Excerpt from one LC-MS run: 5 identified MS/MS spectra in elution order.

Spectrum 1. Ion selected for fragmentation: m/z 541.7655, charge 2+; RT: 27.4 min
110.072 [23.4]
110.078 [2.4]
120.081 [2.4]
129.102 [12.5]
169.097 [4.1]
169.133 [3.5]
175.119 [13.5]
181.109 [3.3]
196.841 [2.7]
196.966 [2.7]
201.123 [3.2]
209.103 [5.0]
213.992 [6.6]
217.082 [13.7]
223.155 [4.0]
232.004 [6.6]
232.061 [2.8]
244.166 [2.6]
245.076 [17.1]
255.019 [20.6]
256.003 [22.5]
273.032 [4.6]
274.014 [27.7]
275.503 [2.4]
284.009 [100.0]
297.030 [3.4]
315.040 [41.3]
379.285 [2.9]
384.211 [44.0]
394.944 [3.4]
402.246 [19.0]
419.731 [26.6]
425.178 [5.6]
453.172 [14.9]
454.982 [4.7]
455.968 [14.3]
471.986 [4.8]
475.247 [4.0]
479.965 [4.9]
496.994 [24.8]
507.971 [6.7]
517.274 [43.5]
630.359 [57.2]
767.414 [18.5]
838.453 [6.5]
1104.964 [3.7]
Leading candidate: DEAHIDQVR (confident)
Mass error: +1.1 ppm
Intensity explained: 48%
Backbone bonds with an ion: 6 of 8
Peak identities:
m/z 175.119: y1
m/z 402.246: y3
m/z 517.274: y4
m/z 630.359: y5
m/z 767.414: y6
m/z 384.211: y6^2+
m/z 838.453: y7
m/z 419.731: y7^2+
m/z 245.076: b2
m/z 453.172: b4
m/z 475.247: y8-18^2+
m/z 217.082: a2
m/z 425.178: a4
m/z 181.109: internal AH-28
m/z 209.103: internal AH
m/z 110.072: H immonium

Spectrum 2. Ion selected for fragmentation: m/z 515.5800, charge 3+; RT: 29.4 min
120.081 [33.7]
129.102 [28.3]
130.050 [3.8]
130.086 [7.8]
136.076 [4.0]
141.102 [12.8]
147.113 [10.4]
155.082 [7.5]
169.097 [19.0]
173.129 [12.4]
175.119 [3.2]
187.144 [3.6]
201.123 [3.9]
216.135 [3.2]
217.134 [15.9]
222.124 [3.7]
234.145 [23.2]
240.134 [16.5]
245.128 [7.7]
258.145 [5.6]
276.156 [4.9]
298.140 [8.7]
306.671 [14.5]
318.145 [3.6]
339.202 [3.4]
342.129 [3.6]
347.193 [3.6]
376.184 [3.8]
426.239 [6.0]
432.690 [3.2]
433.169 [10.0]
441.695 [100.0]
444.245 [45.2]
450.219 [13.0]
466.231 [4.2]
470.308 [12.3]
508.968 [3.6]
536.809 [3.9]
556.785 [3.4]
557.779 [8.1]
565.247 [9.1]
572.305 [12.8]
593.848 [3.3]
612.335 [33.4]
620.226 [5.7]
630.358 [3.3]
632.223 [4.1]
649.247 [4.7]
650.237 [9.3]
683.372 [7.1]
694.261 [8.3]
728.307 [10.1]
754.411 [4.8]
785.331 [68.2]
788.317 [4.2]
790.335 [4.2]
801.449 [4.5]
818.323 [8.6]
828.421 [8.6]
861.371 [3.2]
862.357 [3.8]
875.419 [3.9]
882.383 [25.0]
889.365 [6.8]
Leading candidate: [Carbamyl]-STKRFPGYDSESK (probable)
Mass error: -5.5 ppm
Intensity explained: 52%
Backbone bonds with an ion: 7 of 12
Peak identities:
m/z 147.113: y1
m/z 234.145: y2
m/z 450.219: y4
m/z 565.247: y5
m/z 728.307: y6
m/z 785.331: y7
m/z 882.383: y8
m/z 441.695: y8^2+
m/z 129.102: y1-18
m/z 130.086: y1-17
m/z 216.135: y2-18
m/z 432.690: y8-18^2+
m/z 155.082: internal PG
m/z 217.134: internal FP-28
m/z 245.128: internal FP
m/z 318.145: internal PGY
m/z 433.169: internal PGYD
m/z 649.247: internal PGYDSE
m/z 120.081: F immonium
m/z 136.076: Y immonium

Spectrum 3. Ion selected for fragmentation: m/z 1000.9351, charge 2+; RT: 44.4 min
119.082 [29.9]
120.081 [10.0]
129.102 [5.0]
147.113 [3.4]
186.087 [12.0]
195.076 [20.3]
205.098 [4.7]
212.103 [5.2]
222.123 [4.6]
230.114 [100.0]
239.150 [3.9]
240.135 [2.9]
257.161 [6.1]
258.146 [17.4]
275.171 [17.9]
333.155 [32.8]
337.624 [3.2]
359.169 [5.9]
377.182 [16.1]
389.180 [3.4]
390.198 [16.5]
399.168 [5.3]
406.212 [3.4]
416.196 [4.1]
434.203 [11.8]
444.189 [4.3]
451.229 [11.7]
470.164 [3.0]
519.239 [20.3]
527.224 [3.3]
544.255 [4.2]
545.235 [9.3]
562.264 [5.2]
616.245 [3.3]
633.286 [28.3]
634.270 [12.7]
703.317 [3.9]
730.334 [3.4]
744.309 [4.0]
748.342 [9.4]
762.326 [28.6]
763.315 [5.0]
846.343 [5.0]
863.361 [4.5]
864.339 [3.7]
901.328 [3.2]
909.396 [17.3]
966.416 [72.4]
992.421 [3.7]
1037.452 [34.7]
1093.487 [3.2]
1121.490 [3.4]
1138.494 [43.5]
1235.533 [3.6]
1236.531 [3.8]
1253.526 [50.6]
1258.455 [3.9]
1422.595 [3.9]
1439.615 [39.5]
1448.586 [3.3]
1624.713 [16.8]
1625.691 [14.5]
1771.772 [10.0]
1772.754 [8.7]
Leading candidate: TQFGQWDTAGFENEDQK (confident)
Mass error: +0.4 ppm
Intensity explained: 78%
Backbone bonds with an ion: 15 of 16
Peak identities:
m/z 147.113: y1
m/z 275.171: y2
m/z 390.198: y3
m/z 519.239: y4
m/z 633.286: y5
m/z 762.326: y6
m/z 909.396: y7
m/z 966.416: y8
m/z 1037.452: y9
m/z 1138.494: y10
m/z 1253.526: y11
m/z 1439.615: y12
m/z 1771.772: y15
m/z 230.114: b2
m/z 377.182: b3
m/z 434.203: b4
m/z 562.264: b5
m/z 748.342: b6
m/z 863.361: b7
m/z 129.102: y1-18
m/z 257.161: y2-18
m/z 258.146: y2-17
m/z 744.309: y6-18
m/z 212.103: b2-18
m/z 359.169: b3-18
m/z 416.196: b4-18
m/z 544.255: b5-18
m/z 545.235: b5-17
m/z 730.334: b6-18
m/z 846.343: b7-17
m/z 406.212: a4
m/z 992.421: precursor-17^2+
m/z 186.087: internal GQ
m/z 205.098: internal FG
m/z 333.155: internal QFG
m/z 120.081: F immonium

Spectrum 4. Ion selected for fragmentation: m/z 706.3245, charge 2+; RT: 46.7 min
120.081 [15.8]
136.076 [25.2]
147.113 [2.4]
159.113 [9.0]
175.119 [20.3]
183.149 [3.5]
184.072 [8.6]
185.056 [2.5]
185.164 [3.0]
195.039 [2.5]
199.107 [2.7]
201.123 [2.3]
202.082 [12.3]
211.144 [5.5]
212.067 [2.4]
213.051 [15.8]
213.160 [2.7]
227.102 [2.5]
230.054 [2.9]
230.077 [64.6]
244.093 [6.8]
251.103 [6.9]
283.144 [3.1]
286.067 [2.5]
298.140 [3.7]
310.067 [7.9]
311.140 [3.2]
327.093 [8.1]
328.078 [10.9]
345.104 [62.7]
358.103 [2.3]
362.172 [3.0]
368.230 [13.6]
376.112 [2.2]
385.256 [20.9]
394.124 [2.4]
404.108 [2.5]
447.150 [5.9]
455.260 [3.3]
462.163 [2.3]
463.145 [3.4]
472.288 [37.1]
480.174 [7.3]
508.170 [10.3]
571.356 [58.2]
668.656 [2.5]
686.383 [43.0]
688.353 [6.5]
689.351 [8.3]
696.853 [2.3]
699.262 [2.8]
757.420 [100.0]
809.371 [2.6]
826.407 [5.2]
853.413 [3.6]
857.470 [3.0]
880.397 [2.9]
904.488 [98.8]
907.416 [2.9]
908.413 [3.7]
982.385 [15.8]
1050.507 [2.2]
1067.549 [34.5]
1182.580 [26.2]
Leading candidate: NDDYFADVSPLR (probable)
Mass error: -5.0 ppm
Intensity explained: 82%
Backbone bonds with an ion: 9 of 11
Peak identities:
m/z 175.119: y1
m/z 385.256: y3
m/z 472.288: y4
m/z 571.356: y5
m/z 686.383: y6
m/z 757.420: y7
m/z 904.488: y8
m/z 1067.549: y9
m/z 1182.580: y10
m/z 230.077: b2
m/z 345.104: b3
m/z 508.170: b4
m/z 368.230: y3-17
m/z 455.260: y4-17
m/z 212.067: b2-18
m/z 213.051: b2-17
m/z 327.093: b3-18
m/z 328.078: b3-17
m/z 202.082: a2
m/z 480.174: a4
m/z 183.149: internal PL-28
m/z 211.144: internal PL
m/z 283.144: internal YF-28
m/z 311.140: internal YF
m/z 394.124: internal DDY
m/z 120.081: F immonium
m/z 136.076: Y immonium

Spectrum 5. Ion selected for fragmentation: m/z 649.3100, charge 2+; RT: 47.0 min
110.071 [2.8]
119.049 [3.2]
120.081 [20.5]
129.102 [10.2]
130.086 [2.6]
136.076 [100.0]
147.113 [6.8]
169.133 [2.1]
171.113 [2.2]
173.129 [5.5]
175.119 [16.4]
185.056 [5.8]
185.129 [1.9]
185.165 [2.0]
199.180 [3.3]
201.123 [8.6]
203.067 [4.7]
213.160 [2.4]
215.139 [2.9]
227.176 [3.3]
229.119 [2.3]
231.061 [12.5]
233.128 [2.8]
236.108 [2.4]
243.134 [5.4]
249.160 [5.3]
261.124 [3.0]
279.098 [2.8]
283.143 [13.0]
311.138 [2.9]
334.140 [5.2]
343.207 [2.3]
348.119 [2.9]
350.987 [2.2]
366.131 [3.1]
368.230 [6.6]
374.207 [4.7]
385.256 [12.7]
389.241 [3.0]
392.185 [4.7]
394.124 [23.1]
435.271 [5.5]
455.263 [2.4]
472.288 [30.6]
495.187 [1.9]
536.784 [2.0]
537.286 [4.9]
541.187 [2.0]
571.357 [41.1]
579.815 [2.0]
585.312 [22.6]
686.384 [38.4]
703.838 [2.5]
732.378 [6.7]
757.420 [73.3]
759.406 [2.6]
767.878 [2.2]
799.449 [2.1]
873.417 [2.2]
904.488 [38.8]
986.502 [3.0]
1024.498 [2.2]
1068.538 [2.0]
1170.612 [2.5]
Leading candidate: DDYFADVSPLR (confident)
Mass error: +5.2 ppm
Intensity explained: 72%
Backbone bonds with an ion: 8 of 10
Peak identities:
m/z 175.119: y1
m/z 385.256: y3
m/z 472.288: y4
m/z 571.357: y5
m/z 686.384: y6
m/z 757.420: y7
m/z 904.488: y8
m/z 231.061: b2
m/z 394.124: b3
m/z 368.230: y3-17
m/z 455.263: y4-17
m/z 203.067: a2
m/z 366.131: a3
m/z 279.098: internal DY
m/z 283.143: internal YF-28
m/z 311.138: internal YF
m/z 334.140: internal FAD
m/z 120.081: F immonium
m/z 136.076: Y immonium

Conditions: Sampled organism(s): Homo sapiens. Dissociation method: HCD.